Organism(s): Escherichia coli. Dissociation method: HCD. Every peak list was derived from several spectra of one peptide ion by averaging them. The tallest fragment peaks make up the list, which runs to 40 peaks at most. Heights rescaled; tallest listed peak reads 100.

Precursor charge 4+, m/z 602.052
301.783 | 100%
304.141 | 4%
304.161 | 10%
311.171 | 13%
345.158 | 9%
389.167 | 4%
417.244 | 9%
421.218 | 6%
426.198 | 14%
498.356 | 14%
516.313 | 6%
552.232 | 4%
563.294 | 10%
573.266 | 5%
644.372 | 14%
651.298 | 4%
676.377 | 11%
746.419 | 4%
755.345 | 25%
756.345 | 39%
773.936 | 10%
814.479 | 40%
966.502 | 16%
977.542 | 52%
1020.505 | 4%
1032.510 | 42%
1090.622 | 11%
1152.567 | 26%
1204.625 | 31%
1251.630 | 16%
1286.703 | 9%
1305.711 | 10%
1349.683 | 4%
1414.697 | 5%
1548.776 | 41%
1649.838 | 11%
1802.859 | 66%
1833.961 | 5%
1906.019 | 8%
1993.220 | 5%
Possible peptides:
* SPHVAALGSEAGGT[+79.9663]LYGLQVLER - 45%
* SPHVAALGS[+79.9663]EAGGTLYGLQVLER - 45%
Protein match: Bifunctional chorismate mutase/prephenate dehydratase (pheA, P0A9J8)
Protein positions: 246-268
Identified fragments (first sequence): 304.161 [y2] | 417.244 [y3] | 516.313 [y4] | 644.372 [y5] | 814.479 [y7] | 977.542 [y8] | 1090.622 [y9] | 421.218 [b4] | 563.294 [b6] | 676.377 [b7] | 1020.505 [b11] | 304.141 [b3-H2O]